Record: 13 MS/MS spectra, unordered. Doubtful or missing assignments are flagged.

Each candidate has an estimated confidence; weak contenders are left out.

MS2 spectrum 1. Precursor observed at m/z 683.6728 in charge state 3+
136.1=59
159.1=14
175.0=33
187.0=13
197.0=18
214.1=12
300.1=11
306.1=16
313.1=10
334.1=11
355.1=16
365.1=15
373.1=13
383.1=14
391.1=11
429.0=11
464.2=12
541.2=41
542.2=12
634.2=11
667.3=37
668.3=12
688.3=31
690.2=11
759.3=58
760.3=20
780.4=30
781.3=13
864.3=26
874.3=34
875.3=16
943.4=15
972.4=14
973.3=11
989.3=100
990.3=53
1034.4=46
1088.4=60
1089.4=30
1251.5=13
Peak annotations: 136.1 (imm. Y); 175.0 (y1); 214.1 (a2); 313.1 (b3); 365.1 (y3-H2O); 383.1 (y3); 541.2 (y5); 542.2 (y5 M+1); 667.3 (b7-H2O); 688.3 (y6); 759.3 (y7); 760.3 (y7 M+1); 780.4 (b8-H2O); 874.3 (y8); 875.3 (y8 M+1); 943.4 (b9-H2O); 972.4 (y9-NH3); 973.3 (y9-NH3 M+1); 989.3 (y9); 990.3 (y9 M+1); 1088.4 (y10); 1089.4 (y10 M+1); 1251.5 (y11)
Candidates:
  QLASVADLYVN(deam)DAFGTAHR: good

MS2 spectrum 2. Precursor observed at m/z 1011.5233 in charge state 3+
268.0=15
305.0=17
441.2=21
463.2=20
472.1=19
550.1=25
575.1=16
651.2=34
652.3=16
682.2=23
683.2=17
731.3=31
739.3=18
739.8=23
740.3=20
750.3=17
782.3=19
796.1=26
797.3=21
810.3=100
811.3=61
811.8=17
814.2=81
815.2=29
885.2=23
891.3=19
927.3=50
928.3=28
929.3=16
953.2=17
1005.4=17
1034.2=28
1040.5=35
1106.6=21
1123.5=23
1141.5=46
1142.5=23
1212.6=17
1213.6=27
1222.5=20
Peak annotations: 305.0 (y3); 463.2 (y5); 472.1 (b4); 550.1 (y6); 651.2 (y7); 652.3 (y7 M+1); 682.2 (b6); 739.8 (b13++); 782.3 (a7); 810.3 (b7); 811.3 (b7 M+1); 814.2 (y8); 815.2 (y8 M+1); 927.3 (y9); 928.3 (y9 M+1); 1005.4 (parent-H2O+++); 1040.5 (y10); 1123.5 (y11-H2O); 1141.5 (y11); 1142.5 (y11 M+1); 1212.6 (y12); 1222.5 (a11)
Candidates:
  GEERPLQPTNQNLETLATLIYTSGTTGK: firm

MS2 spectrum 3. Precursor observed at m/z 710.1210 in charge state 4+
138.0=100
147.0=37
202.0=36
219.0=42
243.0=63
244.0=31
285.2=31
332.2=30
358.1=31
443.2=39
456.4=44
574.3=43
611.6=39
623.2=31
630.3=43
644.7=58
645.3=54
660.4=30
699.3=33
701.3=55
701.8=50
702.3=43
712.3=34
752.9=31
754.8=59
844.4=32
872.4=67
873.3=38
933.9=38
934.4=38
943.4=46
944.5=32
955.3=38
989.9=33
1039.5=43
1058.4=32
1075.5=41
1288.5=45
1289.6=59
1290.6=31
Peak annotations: none
Candidates: unidentified

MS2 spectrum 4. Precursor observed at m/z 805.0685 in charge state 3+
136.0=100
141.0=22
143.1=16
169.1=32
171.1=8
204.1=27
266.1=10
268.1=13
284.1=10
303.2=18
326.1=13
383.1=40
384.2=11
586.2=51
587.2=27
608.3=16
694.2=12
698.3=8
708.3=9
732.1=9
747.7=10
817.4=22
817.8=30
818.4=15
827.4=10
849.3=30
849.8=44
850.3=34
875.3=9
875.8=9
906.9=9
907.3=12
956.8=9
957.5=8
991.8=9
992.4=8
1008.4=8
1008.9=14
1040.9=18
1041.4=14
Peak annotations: 136.0 (imm. Y); 143.1 (a2); 171.1 (b2); 204.1 (y2); 303.2 (y3); 586.2 (y6); 698.3 (b7-H2O); 827.4 (y8); 849.8 (y16++); 850.3 (b16++); 907.3 (y17++); 956.8 (y18++); 957.5 (y9-NH3); 991.8 (y19++); 1040.9 (y20++)
Candidates:
  GIYPAVDPLDSTSTM(ox)LQPSVVGK with a sodium ion in place of a proton (+21.982 Da) (unlocalised): tentative

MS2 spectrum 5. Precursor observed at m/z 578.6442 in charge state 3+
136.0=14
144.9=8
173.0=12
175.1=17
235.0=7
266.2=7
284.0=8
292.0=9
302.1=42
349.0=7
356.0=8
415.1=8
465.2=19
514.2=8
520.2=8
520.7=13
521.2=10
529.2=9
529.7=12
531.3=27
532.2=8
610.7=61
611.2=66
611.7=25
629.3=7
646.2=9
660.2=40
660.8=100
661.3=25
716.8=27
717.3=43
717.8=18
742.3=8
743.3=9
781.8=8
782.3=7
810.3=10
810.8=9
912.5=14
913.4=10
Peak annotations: 136.0 (imm. Y); 144.9 (a2); 173.0 (b2); 175.1 (y1); 266.2 (y4++); 284.0 (b3-H2O); 302.1 (b3); 415.1 (b4); 465.2 (y8++); 514.2 (b5); 521.2 (y13+++ or y9-NH3++); 529.7 (y9++); 531.3 (y4); 532.2 (y4 M+1); 611.2 (y10++); 629.3 (y5-NH3); 646.2 (b12++ or y5); 660.8 (y11++); 717.3 (y12++); 742.3 (y6-NH3); 781.8 (y13++); 810.3 (y14++); 912.5 (y8-NH3); 913.4 (y8-NH3 M+1)
Candidates:
  N(deam)GEIVYQGILDSLRR: good

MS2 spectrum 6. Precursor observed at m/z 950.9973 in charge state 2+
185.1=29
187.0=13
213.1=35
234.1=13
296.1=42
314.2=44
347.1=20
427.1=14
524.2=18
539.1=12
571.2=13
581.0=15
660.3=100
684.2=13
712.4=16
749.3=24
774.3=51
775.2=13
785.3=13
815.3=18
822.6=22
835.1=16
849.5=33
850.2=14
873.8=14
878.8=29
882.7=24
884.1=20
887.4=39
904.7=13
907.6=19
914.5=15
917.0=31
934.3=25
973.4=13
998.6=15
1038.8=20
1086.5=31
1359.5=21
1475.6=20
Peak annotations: 185.1 (a2); 213.1 (b2); 234.1 (y2); 296.1 (b3-H2O); 314.2 (b3); 347.1 (y3); 427.1 (b4); 524.2 (b5-H2O); 571.2 (a6); 660.3 (y6); 774.3 (y7); 775.2 (y7 M+1); 785.3 (y15-H2O++); 815.3 (b8); 887.4 (y8); 1086.5 (y10); 1359.5 (y13)
Candidates:
  LVTLN(deam)GTDAQINPSELSK: good

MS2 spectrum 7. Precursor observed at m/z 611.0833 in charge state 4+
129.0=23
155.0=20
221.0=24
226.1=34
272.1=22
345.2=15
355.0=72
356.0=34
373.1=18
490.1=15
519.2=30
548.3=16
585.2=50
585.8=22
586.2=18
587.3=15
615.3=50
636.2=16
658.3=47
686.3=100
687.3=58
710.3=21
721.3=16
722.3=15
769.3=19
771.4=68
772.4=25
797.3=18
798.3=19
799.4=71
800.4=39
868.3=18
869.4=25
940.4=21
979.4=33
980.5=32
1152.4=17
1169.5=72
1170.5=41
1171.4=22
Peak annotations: none
Candidates: no reliable match

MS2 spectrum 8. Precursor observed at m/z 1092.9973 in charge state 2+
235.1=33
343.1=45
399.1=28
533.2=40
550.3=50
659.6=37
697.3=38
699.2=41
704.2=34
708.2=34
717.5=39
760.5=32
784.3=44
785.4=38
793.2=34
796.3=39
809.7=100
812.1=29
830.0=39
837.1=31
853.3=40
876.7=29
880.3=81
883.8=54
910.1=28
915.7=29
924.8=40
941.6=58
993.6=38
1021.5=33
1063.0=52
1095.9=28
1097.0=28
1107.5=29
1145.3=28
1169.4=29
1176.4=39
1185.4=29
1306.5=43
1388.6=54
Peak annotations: 343.1 (b4); 550.3 (y4); 880.3 (y7); 993.6 (y8); 1107.5 (y9)
Candidates:
  GGLDFTKDDENINSQ(deam)PFMR: tentative
  GGLDFTKDDENIN(deam)SQPFMR: speculative
These differ only in where the modification sits.

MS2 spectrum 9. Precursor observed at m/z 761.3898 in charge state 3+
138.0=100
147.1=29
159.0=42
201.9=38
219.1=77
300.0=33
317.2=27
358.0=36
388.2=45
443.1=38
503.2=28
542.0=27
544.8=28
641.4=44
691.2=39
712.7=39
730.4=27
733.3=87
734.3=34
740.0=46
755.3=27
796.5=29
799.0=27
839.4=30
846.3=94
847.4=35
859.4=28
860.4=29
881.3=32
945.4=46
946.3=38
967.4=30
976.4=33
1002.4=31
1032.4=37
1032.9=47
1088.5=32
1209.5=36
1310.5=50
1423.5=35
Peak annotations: none
Candidates: unidentified

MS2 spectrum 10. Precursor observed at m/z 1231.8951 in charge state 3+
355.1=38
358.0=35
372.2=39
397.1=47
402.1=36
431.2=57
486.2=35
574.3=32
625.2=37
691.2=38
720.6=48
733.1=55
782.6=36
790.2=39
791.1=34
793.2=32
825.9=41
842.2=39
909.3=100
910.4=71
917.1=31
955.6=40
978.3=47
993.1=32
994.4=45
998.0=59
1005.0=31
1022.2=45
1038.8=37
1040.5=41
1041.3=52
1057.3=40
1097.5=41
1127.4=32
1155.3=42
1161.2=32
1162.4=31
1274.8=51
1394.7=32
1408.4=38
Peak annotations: 358.0 (b3); 397.1 (y3); 909.3 (y9); 910.4 (y9 M+1); 955.6 (b20-H2O++); 1040.5 (y10 or y20++); 1097.5 (y22++); 1394.7 (y14)
Candidates:
  DLESTGLGFM(ox)GMGVSGGEEGALWGPSLMPGGTEASYK selected as M+2: speculative
  DLESTGLGFMGM(ox)GVSGGEEGALWGPSLMPGGTEASYK selected as M+2: speculative
These differ only in where the modification sits.

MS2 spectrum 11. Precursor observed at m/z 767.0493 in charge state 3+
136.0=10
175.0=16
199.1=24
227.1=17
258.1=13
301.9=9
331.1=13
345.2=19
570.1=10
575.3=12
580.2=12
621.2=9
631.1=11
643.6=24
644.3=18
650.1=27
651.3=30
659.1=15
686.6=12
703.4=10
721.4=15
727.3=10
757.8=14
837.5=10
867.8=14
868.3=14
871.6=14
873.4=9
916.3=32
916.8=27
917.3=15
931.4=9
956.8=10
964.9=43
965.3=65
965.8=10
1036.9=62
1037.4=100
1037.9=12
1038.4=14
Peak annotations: 136.0 (imm. Y); 175.0 (y1); 199.1 (a2); 227.1 (b2); 345.2 (y3); 575.3 (y5); 757.8 (y14++); 867.8 (y16++); 873.4 (y8); 916.3 (y17++); 965.3 (y18++); 1037.4 (y20++)
Candidates:
  LIGSPPGYVGYNEGGQLTEAVR, carrying a sodium ion in place of a proton (+21.982 Da) at an undetermined site: tentative

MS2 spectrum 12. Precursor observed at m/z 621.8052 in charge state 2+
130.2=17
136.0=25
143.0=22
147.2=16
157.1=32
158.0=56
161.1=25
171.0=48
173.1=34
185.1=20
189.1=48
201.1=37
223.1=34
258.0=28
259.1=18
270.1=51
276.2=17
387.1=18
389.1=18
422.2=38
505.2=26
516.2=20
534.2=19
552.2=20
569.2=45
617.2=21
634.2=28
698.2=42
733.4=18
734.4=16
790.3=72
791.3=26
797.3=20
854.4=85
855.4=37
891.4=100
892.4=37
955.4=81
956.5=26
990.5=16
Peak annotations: 147.2 (y1); 161.1 (a2); 171.0 (b2-H2O); 189.1 (b2); 258.0 (y2-NH3); 270.1 (b3-H2O); 389.1 (b4); 422.2 (y3); 552.2 (y4-NH3); 569.2 (y4); 698.2 (y5); 797.3 (y6); 854.4 (y7); 855.4 (y7 M+1); 955.4 (y8); 956.5 (y8 M+1)
Candidates:
  STVTGVEM(ox)FQK: firm

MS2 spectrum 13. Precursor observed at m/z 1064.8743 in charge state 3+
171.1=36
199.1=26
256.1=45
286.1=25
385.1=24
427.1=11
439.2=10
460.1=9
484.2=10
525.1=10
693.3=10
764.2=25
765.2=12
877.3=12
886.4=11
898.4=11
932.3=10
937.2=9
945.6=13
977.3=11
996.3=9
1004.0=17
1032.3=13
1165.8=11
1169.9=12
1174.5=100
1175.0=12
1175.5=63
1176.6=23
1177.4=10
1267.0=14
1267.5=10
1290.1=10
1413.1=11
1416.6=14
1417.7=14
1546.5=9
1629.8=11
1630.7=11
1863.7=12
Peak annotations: 171.1 (a2); 199.1 (b2); 256.1 (b3); 439.2 (y8++); 484.2 (b5); 693.3 (y6); 764.2 (y7); 765.2 (y7 M+1); 877.3 (y8); 932.3 (y18++); 945.6 (b19++); 1174.5 (y11); 1290.1 (y25-NH3++ or y25-H2O++); 1413.1 (y27++); 1416.6 (y14); 1417.7 (y14 M+1)
Candidates:
  VVGIDLGTTNSC(pam)VAVM(ox)EGGKPTVIANAEGFR: speculative

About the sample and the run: The sample derives from Trichodesmium erythraeum IMS101. Sample details: strain: IMS101. The protease here was trypsin. These spectra were measured on Orbitrap Fusion. Expect fragment mass errors of up to 0.5 m/z.